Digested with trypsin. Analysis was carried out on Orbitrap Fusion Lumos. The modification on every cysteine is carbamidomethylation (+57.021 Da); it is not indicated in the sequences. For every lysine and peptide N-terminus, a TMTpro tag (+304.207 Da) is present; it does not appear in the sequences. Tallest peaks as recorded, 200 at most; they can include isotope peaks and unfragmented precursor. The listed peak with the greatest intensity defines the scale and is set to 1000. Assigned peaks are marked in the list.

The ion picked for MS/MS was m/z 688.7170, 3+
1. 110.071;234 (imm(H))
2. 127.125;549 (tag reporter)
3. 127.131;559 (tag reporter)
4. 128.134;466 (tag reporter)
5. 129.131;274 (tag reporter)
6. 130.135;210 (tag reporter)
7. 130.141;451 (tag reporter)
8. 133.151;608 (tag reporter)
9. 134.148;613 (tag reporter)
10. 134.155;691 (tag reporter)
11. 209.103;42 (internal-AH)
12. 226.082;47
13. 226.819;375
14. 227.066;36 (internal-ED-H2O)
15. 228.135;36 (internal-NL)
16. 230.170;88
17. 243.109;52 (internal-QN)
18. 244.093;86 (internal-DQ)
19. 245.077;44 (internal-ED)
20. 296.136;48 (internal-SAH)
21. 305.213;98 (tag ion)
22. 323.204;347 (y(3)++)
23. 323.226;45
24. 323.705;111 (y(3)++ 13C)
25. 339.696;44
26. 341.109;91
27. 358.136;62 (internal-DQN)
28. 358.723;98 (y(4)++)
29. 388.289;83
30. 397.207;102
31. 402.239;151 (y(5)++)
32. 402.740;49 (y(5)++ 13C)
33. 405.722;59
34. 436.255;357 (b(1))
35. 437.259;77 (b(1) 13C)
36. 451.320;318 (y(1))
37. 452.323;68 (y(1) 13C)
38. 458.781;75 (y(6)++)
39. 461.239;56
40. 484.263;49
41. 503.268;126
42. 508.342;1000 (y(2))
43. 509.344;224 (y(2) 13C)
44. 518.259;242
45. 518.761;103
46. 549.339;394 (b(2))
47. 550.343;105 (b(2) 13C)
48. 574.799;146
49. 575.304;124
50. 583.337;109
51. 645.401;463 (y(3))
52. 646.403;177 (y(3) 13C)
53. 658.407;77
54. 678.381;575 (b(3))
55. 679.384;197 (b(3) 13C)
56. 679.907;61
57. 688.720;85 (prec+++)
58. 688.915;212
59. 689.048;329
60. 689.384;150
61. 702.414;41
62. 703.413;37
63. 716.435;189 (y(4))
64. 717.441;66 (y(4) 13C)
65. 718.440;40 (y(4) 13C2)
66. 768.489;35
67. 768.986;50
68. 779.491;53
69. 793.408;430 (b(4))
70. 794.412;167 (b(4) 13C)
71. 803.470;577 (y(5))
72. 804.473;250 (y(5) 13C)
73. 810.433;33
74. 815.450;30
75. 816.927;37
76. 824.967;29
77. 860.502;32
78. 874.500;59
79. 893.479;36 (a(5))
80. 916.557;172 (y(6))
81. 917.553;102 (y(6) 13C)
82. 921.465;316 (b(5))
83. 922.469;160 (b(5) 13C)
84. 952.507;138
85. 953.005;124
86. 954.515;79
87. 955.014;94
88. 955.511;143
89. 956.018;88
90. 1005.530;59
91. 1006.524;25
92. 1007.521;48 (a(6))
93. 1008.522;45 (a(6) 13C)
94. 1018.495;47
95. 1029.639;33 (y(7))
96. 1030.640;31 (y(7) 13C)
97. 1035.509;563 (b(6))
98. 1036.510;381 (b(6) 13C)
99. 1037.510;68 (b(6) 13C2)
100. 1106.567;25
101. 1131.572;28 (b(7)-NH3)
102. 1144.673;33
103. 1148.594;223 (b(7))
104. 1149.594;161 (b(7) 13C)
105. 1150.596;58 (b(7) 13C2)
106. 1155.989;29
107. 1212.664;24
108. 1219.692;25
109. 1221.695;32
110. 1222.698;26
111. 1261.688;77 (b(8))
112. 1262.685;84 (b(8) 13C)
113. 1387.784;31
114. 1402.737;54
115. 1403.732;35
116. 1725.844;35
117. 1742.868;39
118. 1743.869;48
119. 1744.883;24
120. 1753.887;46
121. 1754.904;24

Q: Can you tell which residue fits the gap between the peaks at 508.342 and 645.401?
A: A residue mass of 137.059, that of histidine (H), matches the observed gap of 137.059.

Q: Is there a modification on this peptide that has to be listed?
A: No modifications to list.

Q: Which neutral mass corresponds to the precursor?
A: In daltons, 2063.129, from (m/z − 1.00728) × 3.

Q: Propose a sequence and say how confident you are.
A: MLEDQNLISAHGK
Match confidence: 99%